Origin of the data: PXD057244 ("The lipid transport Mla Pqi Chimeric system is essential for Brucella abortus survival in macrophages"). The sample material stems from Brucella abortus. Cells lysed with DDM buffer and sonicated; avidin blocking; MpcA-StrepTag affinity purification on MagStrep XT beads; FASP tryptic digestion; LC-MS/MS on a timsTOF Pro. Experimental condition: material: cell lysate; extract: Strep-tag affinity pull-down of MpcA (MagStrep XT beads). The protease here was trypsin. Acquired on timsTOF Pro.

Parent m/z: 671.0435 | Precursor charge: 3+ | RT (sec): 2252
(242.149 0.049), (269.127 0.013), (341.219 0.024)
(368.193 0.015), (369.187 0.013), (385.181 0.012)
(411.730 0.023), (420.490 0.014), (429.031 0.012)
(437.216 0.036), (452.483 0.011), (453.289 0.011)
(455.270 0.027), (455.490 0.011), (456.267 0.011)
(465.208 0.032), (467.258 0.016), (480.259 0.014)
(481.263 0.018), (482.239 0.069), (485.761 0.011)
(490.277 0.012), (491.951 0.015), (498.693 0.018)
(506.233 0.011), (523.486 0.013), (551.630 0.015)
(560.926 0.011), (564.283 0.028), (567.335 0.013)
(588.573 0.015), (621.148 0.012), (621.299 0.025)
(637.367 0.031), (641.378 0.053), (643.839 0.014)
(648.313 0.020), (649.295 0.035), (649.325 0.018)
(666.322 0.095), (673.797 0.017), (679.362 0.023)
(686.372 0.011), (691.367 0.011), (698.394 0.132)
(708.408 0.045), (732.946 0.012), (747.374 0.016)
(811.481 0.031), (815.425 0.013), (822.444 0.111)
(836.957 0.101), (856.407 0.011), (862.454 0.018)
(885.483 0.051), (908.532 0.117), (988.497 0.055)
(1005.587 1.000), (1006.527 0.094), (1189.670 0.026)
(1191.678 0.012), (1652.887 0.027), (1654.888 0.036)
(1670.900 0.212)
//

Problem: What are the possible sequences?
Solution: LQVPAGAANPSPPIGPALGQR
Chance of being right: 99%

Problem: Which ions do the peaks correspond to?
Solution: 641.378: y6 | 698.394: y7 | 811.481: y8 | 908.532: y9 | 1005.587: y10 | 1189.670: y12 | 1670.900: y18 | 885.483: y19 2+ | 242.149: b2 | 341.219: b3 | 637.367: b7 | 708.408: b8 | 822.444: b9 | 1006.527: b11 | 455.270: y4-H2O | 643.839: y13-NH3 2+ | 679.362: y14-NH3 2+ | 1652.887: y18-H2O | 368.193: internal PAGAA | 467.258: internal PALGQ | 482.239: internal PAGAAN

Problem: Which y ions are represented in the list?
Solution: y6, y7, y8, y9, y10, y12, y18 and y19.